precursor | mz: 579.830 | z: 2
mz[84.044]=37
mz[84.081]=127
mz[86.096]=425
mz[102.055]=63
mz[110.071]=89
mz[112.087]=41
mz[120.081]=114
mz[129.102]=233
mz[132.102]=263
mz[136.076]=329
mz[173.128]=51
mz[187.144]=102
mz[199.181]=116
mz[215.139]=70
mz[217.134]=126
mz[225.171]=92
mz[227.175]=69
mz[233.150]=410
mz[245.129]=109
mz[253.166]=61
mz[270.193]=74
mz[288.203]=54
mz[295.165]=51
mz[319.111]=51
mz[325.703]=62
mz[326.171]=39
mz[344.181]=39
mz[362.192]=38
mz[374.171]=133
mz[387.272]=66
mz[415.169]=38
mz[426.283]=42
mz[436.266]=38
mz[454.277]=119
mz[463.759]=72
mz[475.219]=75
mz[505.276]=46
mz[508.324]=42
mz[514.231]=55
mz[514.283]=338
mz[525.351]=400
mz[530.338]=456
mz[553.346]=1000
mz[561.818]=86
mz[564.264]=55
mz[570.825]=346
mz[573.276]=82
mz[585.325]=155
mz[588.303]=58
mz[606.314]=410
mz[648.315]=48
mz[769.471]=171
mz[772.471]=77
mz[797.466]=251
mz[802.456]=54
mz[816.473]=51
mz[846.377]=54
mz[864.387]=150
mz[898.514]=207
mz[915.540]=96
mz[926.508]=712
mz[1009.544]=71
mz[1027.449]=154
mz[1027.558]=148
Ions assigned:
  132.102 y1 +I
  233.150 y2 +T
  362.192 y3 +E
  606.314 y5 +PF
  270.193 b2 +RL
  454.277 b4 +PS
  553.346 b5 +V
  325.703 b6(2+) +P
  797.466 b7 +F
  926.508 b8 +E
  463.759 b8(2+)
  1027.558 b9 +T
  514.283 b9(2+)
  215.139 y2-H2O
  344.181 y3-H2O
  588.303 y5-H2O
  253.166 b2-NH3
  436.266 b4-H2O
  1009.544 b9-H2O
  505.276 b9-H2O(2+)
  426.283 a4
  525.351 a5
  769.471 a7
  898.514 a8
  570.825 parent-H2O(2+)
  217.134 int. PF-CO
  245.129 int. PF
  374.171 int. PFE
  475.219 int. PFET
  84.044 imm E-H2O
  86.096 imm L/I
  102.055 imm E
  112.087 imm R-NH3
  120.081 imm F
Call: RLPSVPFETI
Posterior probability: 0.99
Calculated monoisotopic mass: 1157.6445 Da
Share of listed intensity explained: 68%
Order taken from the database: R1-L2, P3-S4

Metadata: Taxonomy: Homo sapiens. Sample conditions: run type: fraction series; strain: SK-N-MC expressing HLA-A*02:01; material: cells; health: Ewing sarcoma; treatment: interferon gamma; dose: 100 IU/mL; time: 24 h; extract: HLA class I peptides (bb7.2 immunoprecipitation); fraction: 8. The peptides were analyzed without enzymatic digestion. Instrument: Orbitrap Fusion (fragmentation by HCD).